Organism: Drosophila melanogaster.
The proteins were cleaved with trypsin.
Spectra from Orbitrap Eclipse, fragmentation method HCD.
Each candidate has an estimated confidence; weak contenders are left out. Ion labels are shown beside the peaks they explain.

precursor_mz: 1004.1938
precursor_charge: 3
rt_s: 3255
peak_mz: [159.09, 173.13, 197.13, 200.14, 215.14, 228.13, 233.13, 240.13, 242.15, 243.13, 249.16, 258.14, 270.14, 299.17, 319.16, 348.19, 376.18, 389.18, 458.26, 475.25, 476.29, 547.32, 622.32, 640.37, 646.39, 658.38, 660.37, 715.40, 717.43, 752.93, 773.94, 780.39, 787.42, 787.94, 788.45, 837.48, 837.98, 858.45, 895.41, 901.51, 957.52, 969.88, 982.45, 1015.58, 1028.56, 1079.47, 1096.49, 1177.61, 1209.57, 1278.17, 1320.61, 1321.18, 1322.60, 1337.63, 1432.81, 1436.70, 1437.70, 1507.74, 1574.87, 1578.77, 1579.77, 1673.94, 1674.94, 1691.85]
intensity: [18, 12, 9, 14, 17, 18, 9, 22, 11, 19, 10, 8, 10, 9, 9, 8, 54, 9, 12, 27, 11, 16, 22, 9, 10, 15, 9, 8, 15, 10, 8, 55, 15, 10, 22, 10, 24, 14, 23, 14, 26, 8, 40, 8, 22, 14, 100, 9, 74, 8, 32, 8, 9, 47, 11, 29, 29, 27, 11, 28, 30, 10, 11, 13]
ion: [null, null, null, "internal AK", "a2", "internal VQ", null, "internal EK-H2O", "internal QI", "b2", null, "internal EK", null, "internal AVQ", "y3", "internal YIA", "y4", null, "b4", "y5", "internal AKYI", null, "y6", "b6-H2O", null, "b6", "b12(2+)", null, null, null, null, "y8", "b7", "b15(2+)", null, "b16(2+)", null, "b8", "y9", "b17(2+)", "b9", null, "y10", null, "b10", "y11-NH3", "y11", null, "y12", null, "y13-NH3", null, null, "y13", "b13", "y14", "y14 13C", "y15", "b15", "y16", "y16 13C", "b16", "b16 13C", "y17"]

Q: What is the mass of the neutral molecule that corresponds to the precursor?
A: The value is 3009.560 Da, the product of (m/z − 1.00728) and 3.

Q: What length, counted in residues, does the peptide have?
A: Number of residues: 29.

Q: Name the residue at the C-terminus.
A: K, lysine.

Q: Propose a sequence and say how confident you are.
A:
  IEKSTVEAVAKYIAAVQINSDGTFVGGDK, confident, 99%